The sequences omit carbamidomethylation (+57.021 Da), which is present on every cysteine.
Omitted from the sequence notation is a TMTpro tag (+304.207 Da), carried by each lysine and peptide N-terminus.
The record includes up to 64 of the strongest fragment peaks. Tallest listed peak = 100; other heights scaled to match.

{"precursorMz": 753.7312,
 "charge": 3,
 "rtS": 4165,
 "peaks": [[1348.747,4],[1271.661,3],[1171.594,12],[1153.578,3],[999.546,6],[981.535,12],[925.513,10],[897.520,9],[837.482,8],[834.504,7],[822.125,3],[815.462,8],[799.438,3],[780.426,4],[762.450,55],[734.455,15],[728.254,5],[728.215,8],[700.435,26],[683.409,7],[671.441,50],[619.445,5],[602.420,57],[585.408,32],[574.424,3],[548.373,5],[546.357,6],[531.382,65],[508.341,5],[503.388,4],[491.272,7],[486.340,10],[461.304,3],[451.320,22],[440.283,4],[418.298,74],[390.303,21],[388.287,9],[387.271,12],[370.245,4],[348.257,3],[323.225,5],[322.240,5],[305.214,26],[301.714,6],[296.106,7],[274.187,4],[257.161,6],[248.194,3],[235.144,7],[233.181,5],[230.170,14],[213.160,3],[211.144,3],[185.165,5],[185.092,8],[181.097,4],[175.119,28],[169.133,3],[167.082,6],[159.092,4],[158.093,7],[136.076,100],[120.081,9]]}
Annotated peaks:
ion	m/z
y1 +R	175.119
y2 +V	274.187
y3 +L	387.271
y4 +V	486.340
y5 +V	585.408
y6 +D	700.435
y7 +D	815.462
b1 +L	418.298
b2 +I	531.382
b3 +A	602.420
b4 +C	762.450
b5 +Y	925.513
y1-17	158.093
y2-17	257.161
y3-17	370.245
y6-17	683.409
y9-64	999.546
y11-64	1171.594
a1	390.303
a2	503.388
a3	574.424
a4	734.455
a5	897.520
int. VL-28	185.165
int. VL	213.160
imm. Y	136.076
tag ion	305.214
Possible peptides:
- LIACYVGDTM[+15.9949]DDVVLVR (99%)
Mods: oxidation on M10
Monoisotopic mass: 2258.1611 Da
Explained intensity: 69%
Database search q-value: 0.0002
From protein: ethanolamine kinase (Etnk1, A6IMX1)
Taxon: Rattus norvegicus
Observed mass: 2258.172 Da
Order not shown by the fragments: V6-M10

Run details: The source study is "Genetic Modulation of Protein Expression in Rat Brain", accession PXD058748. Sample from Rattus norvegicus. Sample details: material: whole brain. Protease: trypsin. Acquired on Orbitrap Fusion with HCD.